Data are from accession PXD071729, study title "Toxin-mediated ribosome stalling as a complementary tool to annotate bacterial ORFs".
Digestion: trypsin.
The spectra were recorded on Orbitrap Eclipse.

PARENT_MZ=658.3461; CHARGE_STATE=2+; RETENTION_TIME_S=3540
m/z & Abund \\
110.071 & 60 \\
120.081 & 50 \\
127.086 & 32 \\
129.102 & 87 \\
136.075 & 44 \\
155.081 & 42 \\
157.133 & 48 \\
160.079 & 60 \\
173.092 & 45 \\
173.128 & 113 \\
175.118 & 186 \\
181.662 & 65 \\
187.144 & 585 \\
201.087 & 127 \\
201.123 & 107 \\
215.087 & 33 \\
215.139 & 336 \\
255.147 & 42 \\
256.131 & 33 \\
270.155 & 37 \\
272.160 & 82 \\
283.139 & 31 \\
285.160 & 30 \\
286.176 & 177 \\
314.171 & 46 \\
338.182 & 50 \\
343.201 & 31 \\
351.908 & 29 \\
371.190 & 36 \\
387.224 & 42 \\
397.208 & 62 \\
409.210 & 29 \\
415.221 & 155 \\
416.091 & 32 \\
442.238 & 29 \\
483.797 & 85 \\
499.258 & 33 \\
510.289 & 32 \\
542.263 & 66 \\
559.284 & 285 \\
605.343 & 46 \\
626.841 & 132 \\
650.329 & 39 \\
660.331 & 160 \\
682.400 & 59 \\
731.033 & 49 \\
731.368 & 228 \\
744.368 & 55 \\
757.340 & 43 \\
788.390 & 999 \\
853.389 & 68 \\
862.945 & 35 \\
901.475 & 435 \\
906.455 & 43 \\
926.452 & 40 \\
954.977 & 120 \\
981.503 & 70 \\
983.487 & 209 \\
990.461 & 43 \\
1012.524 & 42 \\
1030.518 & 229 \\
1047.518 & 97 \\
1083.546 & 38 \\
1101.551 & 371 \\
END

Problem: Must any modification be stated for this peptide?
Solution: The answer is no.

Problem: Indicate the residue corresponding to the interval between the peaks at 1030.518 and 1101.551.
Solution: Peak-to-peak difference 71.033; matches alanine (A), residue mass 71.037.

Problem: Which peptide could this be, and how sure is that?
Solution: TLAELGATPTADR, probability 99%

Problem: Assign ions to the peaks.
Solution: 155.081 [internal AT-H2O]; 173.092 [internal AT]; 175.118 [y1+]; 187.144 [a2+]; 201.087 [internal AE]; 215.139 [b2+]; 286.176 [b3+]; 314.171 [internal LAE]; 371.190 [internal AELG]; 387.224 [a4+]; 397.208 [b4-H2O+]; 415.221 [b4+]; 442.238 [y9-H2O++]; 510.289 [b5-H2O+]; 559.284 [y5+]; 660.331 [y6+]; 731.368 [y7+]; 788.390 [y8+]; 901.475 [y9+]; 1030.518 [y10+]; 1083.546 [y11-H2O+]; 1101.551 [y11+]

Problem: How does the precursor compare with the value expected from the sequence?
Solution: That is an error of -0.2 ppm, since the calculated m/z is 658.3462.